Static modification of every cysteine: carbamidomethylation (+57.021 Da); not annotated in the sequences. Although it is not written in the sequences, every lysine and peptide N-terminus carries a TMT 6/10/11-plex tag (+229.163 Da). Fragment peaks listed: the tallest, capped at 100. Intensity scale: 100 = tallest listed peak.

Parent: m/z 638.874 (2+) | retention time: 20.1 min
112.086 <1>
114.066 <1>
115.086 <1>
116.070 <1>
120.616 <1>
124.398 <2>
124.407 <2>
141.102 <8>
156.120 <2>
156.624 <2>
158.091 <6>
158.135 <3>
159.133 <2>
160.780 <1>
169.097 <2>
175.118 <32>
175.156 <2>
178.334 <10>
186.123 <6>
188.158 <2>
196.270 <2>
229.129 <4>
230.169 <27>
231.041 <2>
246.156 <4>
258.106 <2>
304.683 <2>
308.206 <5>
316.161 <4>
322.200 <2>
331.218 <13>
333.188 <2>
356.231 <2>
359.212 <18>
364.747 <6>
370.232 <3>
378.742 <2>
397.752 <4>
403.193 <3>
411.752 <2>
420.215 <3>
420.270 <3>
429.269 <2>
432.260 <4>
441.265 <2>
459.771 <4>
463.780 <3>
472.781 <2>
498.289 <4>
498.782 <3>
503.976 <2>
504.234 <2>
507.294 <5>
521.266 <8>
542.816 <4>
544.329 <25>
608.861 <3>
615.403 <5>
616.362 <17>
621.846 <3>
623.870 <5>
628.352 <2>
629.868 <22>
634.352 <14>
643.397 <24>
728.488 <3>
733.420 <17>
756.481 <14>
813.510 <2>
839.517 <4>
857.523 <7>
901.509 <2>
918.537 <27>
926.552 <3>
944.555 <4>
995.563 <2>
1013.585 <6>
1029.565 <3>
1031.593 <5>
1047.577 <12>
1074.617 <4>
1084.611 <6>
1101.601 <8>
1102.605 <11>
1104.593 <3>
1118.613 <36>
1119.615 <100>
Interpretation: QATLTISSAR
Chance of being right: 65%
Other possibilities: QATLITSSAR 35%
Observed mass: 1275.733 Da
Fragment matches (first sequence):
y1+ 175.118
intact tag 230.169
b4+ 643.397
prec-H2O++ 629.868
y6+ 634.352
b6+ 857.523
b8-H2O+ 1013.585
b9-H2O+ 1084.611
y1-NH3+ 158.091
a4+ 615.403
b8+ 1031.593
y2+ 246.156
y2-NH3+ 229.129
b7+ 944.555
y3-NH3+ 316.161
b6-H2O+ 839.517
y4-NH3+ 403.193
b7-H2O+ 926.552
y4+ 420.215
y9-H2O+ 901.509
y3+ 333.188
b2+ 429.269
immonium R-NH3 112.086

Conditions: This sample is of Homo sapiens origin. The study tests whether reduced nicotinamide mononucleotide (NMNH) raises NAD+ and NADH more strongly than NMN and how it affects glycolysis, the TCA cycle and cell growth. Proteomics of human cultured cells treated with NMNH or control used TMT sixplex labelling, so each run holds a mix of conditions, apparently split into HPLC fractions. Sample conditions: material: cultured cells. The protein sample was treated with trypsin for digestion. The measurements used Orbitrap Fusion Lumos as the mass spectrometer and HCD for fragmentation.